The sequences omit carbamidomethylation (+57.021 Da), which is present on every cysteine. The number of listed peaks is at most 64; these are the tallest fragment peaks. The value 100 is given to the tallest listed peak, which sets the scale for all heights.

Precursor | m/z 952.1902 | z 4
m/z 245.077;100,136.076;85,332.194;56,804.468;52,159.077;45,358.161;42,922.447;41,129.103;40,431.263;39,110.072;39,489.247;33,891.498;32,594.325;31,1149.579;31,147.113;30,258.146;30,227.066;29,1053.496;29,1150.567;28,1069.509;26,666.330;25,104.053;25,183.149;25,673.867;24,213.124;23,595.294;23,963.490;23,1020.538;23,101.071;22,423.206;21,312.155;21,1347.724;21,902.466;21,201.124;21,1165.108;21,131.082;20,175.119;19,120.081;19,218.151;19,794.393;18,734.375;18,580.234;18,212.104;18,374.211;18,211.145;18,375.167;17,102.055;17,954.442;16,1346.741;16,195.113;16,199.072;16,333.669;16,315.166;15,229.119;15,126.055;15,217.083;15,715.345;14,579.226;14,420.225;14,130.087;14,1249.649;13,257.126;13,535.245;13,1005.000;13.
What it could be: no confident match
Precursor neutral mass: 3804.732 Da

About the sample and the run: The sample originates from Neurospora crassa. These spectra were measured on Q Exactive.